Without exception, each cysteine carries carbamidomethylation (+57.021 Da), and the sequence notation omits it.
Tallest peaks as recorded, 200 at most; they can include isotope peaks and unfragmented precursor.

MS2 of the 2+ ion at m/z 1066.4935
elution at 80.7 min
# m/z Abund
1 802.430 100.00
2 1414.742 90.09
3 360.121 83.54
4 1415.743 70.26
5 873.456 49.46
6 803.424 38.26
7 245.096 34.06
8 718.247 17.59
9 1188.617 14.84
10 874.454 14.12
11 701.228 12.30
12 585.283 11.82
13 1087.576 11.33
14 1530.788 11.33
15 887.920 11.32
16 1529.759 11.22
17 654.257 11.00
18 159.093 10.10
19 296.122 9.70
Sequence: WGDPM[+15.9949]DPETTLAPLSSAEAK
Confidence: toss-up, 60%
Observed mass: 2130.972 Da
Annotation: y8 = 802.430 | y9 = 873.456 | y11 = 1087.576 | y14 = 1414.742 | y15 = 1529.759 | b6 = 718.247 | int PM[+15.9949] = 245.096 | int DPM[+15.9949] = 360.121 | int PLSSAE = 585.283 | immonium W = 159.093 | y9 isotope = 874.454 | y14 isotope = 1415.743

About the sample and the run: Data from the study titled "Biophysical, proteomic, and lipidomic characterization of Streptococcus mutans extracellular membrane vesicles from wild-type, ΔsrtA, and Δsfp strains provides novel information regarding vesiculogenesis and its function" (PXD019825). Source species: Streptococcus mutans serotype C. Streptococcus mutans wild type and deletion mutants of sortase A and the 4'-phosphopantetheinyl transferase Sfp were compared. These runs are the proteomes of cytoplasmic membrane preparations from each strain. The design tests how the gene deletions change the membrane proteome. Recorded for this sample: material: cytoplasmic membrane; medium: Terleckyj defined medium; genotype: srtA deletion. enzyme=trypsin. The spectra were recorded on Q Exactive HF.